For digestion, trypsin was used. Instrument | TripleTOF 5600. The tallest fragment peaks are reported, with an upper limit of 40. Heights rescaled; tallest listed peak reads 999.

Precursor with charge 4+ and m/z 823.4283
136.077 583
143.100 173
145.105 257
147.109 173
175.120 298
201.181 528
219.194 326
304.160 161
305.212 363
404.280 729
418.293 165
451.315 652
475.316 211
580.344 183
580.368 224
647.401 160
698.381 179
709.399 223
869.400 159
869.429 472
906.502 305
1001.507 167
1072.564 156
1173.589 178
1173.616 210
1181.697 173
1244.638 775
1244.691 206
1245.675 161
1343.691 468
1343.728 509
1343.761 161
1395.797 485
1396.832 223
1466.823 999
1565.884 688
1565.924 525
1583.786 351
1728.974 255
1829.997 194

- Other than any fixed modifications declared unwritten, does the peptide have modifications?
  Yes. What should be reported: an iTRAQ 8-plex tag on the N-terminus, an iTRAQ 8-plex tag on K2, carbamidomethylation on C17 and an iTRAQ 8-plex tag on K20.

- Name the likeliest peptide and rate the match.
  #1 (itraq8)-LK(itraq8)SDEVDAVYTYESNVC(cam)EEK(itraq8) 99%

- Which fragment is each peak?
  1466.823 -> b(8), 1565.884 -> b(9), 451.315 -> y(1), 136.077 -> imm(Y), 1395.797 -> b(7), 869.429 -> y(4), 305.212 -> tag ion, 906.502 -> b(11)-H2O++, 1728.974 -> b(10), 580.368 -> y(2), 709.399 -> y(3), 1829.997 -> b(11), 1181.697 -> b(5), 418.293 -> b(1)

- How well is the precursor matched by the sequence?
  Theoretical m/z 823.4271; mass error +1.5 ppm.

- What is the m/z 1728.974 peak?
  m/z 1728.974 represents b(10), namely the first 10 residues (LKSDEVDAVY), charge 1+.

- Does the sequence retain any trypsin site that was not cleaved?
  The count is 1, after K2.